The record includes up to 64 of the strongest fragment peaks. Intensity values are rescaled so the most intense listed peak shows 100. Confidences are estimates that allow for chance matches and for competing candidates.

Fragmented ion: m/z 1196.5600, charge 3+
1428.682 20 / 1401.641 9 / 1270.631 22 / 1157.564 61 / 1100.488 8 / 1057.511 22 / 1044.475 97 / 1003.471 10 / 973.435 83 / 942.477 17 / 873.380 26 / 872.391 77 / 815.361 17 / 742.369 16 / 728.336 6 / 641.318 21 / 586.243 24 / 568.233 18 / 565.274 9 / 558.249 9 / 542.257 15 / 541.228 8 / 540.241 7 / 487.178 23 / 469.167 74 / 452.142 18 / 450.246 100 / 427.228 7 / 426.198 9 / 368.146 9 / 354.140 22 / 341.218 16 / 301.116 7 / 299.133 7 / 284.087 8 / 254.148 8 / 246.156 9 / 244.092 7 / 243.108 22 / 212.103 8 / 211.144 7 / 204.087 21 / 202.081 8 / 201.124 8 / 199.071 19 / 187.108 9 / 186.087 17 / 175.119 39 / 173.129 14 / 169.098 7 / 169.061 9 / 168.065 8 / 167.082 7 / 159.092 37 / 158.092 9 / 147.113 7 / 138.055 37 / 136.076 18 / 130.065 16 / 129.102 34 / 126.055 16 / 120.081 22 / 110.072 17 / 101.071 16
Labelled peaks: y1 +R at 175.12 | y2 +A at 246.16 | y4 +GF at 450.25 | y5 +D at 565.27 | y6 +Y at 728.34 | y7 +S at 815.36 | y8 +G at 872.39 | y9 +T at 973.44 | y10 +A at 1044.48 | y11 +L at 1157.56 | y12 +L at 1270.63 | b3 +EGG at 244.09 | b5 +QD at 487.18 | b6 +V at 586.24 | y1-NH3 at 158.09 | b2-H2O at 169.06 | b4-H2O at 354.14 | b5-H2O at 469.17 | b6-H2O at 568.23 | a6 at 558.25 | internal-VT-CO at 173.13 | internal-GQ at 186.09 | internal-VT at 201.12 | internal-SN at 202.08 | internal-GGQ at 243.11 | internal-PSN at 299.13 | internal-GQD at 301.12 | internal-PSNK at 427.23 | internal-PSNKD at 542.26 | Imm-Q at 101.07 | Imm-F at 120.08 | Imm-Y at 136.08 | Imm-W at 159.09
Best match: EGGQDVPSNKDVTSLDWNSEGTLLATGSYDGFAR via the M+1 peak [85%]
Theoretical neutral mass: 3585.6496 Da | Protein: F-box-like/WD repeat-containing protein TBL1XR1 (TBL1XR1, Q9BZK7) | Position in protein: 217-250 | Observed mass: 3586.658 Da (M+1 peak) | Residues the ladder does not order: E1-G3, Q4-D5, P7-T22, G31-F32

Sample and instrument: Taxonomy: Homo sapiens. Experimental condition: material: peripheral blood mononuclear cells; treatment: untreated control; extract: cytoplasmic proteins; method: LC-MS/MS, Q Exactive. The proteins had been digested by trypsin. The method of fragmentation was HCD.